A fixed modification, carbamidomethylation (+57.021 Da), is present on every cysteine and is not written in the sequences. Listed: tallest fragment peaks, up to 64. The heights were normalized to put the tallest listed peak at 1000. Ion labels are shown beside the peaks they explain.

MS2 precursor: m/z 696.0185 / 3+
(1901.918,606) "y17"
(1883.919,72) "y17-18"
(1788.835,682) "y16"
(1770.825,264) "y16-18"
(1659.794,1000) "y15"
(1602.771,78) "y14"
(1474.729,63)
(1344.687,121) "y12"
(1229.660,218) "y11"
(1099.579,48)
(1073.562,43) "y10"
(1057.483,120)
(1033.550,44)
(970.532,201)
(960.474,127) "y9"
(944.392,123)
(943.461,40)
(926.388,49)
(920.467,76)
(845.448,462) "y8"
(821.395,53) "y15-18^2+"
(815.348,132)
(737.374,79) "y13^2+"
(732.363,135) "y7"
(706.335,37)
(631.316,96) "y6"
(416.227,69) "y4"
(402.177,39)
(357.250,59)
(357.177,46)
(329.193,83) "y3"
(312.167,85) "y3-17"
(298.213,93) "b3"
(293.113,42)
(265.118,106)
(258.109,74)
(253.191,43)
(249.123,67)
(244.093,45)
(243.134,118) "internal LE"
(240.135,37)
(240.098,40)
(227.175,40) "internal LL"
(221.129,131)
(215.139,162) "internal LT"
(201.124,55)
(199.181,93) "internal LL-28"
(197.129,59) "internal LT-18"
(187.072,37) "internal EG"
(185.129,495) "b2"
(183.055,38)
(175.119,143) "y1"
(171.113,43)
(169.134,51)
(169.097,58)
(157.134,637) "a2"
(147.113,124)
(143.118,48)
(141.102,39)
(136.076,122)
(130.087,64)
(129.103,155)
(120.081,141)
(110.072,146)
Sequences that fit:
  ALLEGEEDRLN[Deamidated]LTSQSPGR (prob. 99%)
Explained intensity: 69%; Bond coverage: 15 of 18; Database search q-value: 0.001; Order taken from the database: A1-L2, S14-Q15, P17-G18

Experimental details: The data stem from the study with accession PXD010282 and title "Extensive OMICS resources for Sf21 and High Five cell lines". Species listed for the study: Spodoptera frugiperda and Trichoplusia ni. Recorded for this sample: strain: Sf21; material: cells; extract: tryptic peptides, high pH reversed-phase prefractionated; method: MaxQuant Andromeda peak list, HCD FTMS. Peptides were generated by digestion with trypsin. These are deconvoluted peaks, so an ion of higher charge, the precursor included, can appear at its 1+ m/z.